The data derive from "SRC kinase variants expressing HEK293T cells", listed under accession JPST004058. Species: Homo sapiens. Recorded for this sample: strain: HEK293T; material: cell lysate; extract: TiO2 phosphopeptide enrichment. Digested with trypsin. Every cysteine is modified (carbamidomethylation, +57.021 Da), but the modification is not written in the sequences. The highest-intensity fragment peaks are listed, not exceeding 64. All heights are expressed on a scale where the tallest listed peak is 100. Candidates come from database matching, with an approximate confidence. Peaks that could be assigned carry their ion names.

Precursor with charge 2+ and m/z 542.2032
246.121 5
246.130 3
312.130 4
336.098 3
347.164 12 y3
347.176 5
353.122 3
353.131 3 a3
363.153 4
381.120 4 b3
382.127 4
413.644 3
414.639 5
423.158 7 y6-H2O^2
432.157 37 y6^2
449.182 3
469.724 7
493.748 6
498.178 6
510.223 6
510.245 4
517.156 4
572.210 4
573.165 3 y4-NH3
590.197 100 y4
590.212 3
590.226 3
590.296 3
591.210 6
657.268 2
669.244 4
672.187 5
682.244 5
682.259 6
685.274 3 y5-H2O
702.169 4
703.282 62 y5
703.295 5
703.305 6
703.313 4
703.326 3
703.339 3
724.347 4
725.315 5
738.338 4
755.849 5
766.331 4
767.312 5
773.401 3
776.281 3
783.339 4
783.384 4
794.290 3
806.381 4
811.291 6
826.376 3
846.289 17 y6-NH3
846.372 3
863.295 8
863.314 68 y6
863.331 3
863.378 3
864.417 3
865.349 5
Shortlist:
1. GYCIY[+79.9663]GDR: very strong, 99%
Modifications: phosphorylation on Y5
Elemental formula: C43H63N12O17PS
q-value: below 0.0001
Protein match: E3 ubiquitin-protein ligase makorin-1 (MKRN1, Q9UHC7)
Protein's organism: Homo sapiens
Observed mass: 1082.392 Da
Order taken from the database: G1-Y2, G6-R8